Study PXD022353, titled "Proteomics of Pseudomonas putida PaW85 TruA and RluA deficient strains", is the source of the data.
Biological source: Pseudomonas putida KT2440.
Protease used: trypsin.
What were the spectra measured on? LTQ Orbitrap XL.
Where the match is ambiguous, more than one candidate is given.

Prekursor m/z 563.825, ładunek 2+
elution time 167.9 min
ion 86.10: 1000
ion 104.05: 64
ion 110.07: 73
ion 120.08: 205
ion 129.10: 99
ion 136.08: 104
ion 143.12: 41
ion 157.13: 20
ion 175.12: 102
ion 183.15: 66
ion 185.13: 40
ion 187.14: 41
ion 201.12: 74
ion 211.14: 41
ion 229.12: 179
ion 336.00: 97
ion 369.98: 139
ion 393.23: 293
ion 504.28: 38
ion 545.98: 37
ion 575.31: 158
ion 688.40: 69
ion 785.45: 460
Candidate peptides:
- LDLPLASIER 99%
Formula: C50H87N13O16; Calculated monoisotopic mass: 1125.6394 Da; Matched intensity: 74%; Precursor neutral mass: 1125.635 Da; Stretches of unproven order: L1-D2, S7-E9
Peak annotations: y1 at 175.12, y4 at 504.28, y5 at 575.31, y6 at 688.40, y7 at 785.45, y7 2+ at 393.23, b2 at 229.12, a2 at 201.12, LA-CO internal at 157.13, LP-CO internal at 183.15, LA internal at 185.13, LP internal at 211.14, imm. L/I at 86.10